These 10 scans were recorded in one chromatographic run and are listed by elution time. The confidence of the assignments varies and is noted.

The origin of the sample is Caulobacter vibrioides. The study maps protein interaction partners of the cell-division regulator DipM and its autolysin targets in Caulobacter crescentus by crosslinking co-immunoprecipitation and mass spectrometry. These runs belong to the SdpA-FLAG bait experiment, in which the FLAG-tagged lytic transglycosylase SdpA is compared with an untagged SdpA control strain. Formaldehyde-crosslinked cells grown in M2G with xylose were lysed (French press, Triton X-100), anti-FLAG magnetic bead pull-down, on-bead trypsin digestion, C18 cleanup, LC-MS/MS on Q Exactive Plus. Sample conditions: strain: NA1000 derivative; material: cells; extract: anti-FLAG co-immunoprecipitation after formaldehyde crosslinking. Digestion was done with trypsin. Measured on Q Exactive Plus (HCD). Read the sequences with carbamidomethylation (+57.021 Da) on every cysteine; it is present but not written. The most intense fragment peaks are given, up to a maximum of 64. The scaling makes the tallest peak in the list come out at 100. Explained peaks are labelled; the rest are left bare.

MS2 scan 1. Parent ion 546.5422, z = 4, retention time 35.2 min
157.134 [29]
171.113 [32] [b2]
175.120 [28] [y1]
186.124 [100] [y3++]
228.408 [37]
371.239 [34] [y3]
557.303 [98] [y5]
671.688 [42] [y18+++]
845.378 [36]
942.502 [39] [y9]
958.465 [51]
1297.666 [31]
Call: GIVVMRDDEIIAEGKGEPVR (prob. 90%)
Bond coverage: 5 of 19
Protein match: Dihydroorotase (CCNA_00392, A0A0H3C5S1)
Measured neutral mass: 2182.140 Da

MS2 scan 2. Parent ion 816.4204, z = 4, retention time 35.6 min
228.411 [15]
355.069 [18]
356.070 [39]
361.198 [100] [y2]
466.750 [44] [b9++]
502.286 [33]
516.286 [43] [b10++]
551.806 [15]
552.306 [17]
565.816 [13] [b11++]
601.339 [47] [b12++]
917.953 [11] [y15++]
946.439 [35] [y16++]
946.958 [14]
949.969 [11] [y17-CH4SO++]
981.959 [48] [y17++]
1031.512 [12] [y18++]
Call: VGVKHPDQAVVAVAGPIDHGQVHM[+15.9949]TNLDWR (prob. 90%)
Bond coverage: 8 of 29
Protein match: Glucokinase (glk, B8GXA8)
Measured neutral mass: 3261.652 Da

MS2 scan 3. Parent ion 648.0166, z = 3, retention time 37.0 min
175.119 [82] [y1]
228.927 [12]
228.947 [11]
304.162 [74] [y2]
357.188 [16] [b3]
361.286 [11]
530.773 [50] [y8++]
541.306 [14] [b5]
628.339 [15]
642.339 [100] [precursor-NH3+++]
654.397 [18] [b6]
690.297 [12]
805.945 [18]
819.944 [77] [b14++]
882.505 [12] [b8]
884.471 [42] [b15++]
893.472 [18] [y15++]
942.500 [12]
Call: RAEALIVETLRQEEER (prob. 99%)
Bond coverage: 7 of 15
Protein match: Alanine--tRNA ligase (alaS, Q9A5C1)
Measured neutral mass: 1941.028 Da

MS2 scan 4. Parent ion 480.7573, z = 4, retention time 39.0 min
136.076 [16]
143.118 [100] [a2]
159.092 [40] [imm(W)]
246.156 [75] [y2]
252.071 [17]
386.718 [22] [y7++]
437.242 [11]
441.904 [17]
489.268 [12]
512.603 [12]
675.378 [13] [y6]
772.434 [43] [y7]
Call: AVENALHGLGWPSVKDAR (prob. 60%) / anything else (prob. 40%)
Measured neutral mass: 1919.000 Da

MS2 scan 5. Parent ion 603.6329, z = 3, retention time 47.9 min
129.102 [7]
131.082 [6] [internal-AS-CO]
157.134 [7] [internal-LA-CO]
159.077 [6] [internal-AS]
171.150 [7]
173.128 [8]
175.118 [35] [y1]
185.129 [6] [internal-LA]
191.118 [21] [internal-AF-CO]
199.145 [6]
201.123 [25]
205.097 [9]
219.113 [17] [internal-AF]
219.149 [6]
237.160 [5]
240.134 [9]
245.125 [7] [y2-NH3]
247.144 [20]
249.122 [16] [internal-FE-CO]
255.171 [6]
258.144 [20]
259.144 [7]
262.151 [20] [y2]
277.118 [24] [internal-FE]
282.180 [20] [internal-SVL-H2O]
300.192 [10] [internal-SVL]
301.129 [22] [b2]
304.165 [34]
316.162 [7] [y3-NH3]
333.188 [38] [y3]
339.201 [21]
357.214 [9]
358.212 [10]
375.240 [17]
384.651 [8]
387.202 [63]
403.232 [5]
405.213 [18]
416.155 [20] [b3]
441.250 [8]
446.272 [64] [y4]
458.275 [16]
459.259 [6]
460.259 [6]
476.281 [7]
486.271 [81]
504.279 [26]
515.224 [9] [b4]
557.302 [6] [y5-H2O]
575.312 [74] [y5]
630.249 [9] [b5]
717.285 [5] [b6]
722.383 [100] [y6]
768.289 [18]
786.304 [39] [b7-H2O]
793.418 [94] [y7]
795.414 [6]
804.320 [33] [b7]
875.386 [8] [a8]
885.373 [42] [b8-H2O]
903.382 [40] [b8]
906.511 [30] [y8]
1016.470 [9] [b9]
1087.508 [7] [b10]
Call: YHDVDSSVLAFEIASR (prob. 99%)
Bond coverage: 14 of 15
Protein match: Elongation factor G (fusA, B8H414)
Measured neutral mass: 1807.877 Da

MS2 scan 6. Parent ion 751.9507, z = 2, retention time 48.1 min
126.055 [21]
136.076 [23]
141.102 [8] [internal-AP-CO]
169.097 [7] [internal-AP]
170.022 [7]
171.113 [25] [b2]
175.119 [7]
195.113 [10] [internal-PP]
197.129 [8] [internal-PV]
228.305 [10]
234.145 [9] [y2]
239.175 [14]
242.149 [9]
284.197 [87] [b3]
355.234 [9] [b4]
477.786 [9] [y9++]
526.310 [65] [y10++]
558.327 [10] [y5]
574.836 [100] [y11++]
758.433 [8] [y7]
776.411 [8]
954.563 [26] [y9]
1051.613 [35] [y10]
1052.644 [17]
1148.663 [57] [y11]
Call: GLLAPPPVVTPQVSK (prob. 99%)
Bond coverage: 8 of 14
Protein match: Cobaltochelatase subunit CobT (CCNA_00708, A0A0H3C7M1)
Measured neutral mass: 1501.887 Da

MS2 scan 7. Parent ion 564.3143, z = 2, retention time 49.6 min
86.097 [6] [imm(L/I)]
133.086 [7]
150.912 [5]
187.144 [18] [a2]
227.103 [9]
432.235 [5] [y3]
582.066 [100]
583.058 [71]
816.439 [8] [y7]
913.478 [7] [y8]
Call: TLPEIAAWAR (prob. 90%)
Bond coverage: 3 of 9
Protein match: DUF1289 domain-containing protein (CCNA_01366, A0A0H3C6C6)
Measured neutral mass: 1126.614 Da

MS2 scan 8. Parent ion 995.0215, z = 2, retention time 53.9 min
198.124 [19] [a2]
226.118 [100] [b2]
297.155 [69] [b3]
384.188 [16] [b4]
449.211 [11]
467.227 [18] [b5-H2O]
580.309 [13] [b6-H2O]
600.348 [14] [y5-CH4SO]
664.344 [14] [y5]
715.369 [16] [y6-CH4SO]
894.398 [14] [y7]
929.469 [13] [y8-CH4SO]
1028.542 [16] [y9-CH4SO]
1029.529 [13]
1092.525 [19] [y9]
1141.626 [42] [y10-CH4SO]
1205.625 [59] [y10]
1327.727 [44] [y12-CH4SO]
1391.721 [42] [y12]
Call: PQASTISVLVVDDQLTM[+15.9949]R (prob. 90%)
Bond coverage: 8 of 17
Protein match: Chemotaxis receiver domain protein cheYII (CCNA_00446, A0A0H3C4P3)
Measured neutral mass: 1988.028 Da

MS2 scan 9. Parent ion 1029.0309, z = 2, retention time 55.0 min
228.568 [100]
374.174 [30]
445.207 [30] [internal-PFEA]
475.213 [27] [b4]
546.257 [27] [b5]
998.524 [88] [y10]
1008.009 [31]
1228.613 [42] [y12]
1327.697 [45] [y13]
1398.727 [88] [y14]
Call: TPFEALAVETPEGAISATPR (prob. 90%)
Bond coverage: 6 of 19
Protein match: 2-dehydropantoate 2-reductase (CC_0261, Q9ABG6)
Measured neutral mass: 2056.047 Da

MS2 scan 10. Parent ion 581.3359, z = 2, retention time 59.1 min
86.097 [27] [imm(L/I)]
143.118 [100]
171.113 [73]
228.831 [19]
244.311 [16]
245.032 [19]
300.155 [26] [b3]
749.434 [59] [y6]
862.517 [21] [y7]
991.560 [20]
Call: LADIEKLFGR (prob. 60%) / anything else (prob. 40%)
Measured neutral mass: 1160.657 Da